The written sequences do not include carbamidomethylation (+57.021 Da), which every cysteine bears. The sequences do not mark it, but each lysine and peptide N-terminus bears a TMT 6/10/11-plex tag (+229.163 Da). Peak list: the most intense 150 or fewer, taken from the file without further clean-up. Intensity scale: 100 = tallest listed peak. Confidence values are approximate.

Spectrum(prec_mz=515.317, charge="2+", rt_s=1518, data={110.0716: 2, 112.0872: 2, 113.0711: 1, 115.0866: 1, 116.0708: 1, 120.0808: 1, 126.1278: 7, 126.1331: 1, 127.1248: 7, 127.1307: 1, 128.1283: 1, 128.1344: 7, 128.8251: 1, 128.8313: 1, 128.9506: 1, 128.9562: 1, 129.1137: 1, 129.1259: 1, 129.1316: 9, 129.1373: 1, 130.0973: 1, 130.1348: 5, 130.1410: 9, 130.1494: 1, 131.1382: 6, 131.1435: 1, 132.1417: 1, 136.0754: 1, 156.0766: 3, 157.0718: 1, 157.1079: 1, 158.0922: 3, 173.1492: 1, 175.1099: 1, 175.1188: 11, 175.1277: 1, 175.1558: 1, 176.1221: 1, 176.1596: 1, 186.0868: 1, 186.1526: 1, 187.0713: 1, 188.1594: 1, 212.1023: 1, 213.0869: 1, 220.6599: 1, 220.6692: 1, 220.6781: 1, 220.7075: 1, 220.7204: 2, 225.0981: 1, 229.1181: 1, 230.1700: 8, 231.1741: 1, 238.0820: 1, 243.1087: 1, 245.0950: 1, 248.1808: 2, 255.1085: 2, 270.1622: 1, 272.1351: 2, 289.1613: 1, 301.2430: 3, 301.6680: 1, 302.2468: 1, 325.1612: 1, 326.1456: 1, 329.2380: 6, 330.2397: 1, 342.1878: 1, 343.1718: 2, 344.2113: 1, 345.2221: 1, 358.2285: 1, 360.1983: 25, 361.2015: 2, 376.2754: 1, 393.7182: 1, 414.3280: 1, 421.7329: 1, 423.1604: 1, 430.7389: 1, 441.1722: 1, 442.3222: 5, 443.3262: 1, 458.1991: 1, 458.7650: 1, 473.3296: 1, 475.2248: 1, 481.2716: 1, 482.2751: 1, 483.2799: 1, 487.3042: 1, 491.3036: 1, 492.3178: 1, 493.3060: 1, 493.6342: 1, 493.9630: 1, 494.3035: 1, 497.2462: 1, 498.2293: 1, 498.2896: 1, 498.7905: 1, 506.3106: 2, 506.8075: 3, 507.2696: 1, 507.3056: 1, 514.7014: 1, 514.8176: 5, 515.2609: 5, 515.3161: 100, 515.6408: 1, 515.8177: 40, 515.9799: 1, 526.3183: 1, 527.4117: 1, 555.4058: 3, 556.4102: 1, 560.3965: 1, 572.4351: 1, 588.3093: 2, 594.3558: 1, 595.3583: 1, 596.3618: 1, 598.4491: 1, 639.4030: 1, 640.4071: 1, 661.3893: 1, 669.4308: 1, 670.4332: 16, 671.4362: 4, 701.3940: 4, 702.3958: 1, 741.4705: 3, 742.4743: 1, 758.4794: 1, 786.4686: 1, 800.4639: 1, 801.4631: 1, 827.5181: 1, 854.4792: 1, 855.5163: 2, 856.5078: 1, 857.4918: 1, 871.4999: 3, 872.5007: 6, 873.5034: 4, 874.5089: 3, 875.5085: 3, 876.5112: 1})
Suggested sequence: VILDANR
Confidence in the match: very strong, 99%
Intensity explained: 80% | Cleavages seen: 6 of 6 | Observed mass: 1028.619 Da
Explained peaks: 112.09 imm R-NH3, 126.13 reporter, 126.13 reporter, 127.12 reporter, 127.13 reporter, 128.13 reporter, 128.13 reporter, 129.11 imm R, 129.13 reporter, 129.13 reporter, 129.14 reporter, 130.13 reporter, 130.14 reporter, 131.14 reporter, 131.14 reporter, 132.14 reporter iso1, 157.11 y1-H2O, 158.09 y1-NH3, 175.12 y1, 176.12 y1 iso1, 186.09 int(AN), 187.07 int(DA), 229.12 int(LD), 230.17 cleaved tag, 231.17 cleaved tag iso1, 272.14 y2-NH3, 289.16 y2, 301.24 a1, 302.25 a1 iso1, 329.24 b1, 330.24 b1 iso1, 342.19 y3-H2O, 343.17 y3-NH3, 360.20 y3, 361.20 y3 iso1, 414.33 a2, 442.32 b2, 443.33 b2 iso1, 458.20 y4-NH3, 475.22 y4, 506.31 p-H2O++, 506.81 p-NH3++, 507.31 p-NH3++ iso1, 515.32 p++, 515.82 p++ iso1, 527.41 a3, 555.41 b3, 556.41 b3 iso1, 588.31 y5, 670.43 b4, 671.44 b4 iso1, 701.39 y6, 702.40 y6 iso1, 741.47 b5, 742.47 b5 iso1, 827.52 a6, 855.52 b6

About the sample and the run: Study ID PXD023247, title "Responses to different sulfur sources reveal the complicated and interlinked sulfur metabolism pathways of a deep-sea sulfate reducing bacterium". Sample origin: Oceanidesulfovibrio marinus. Conditions of this sample: run type: fraction series; strain: CS1; material: cells. Digested with trypsin. Precursors were fragmented using HCD; instrument: Q Exactive Plus.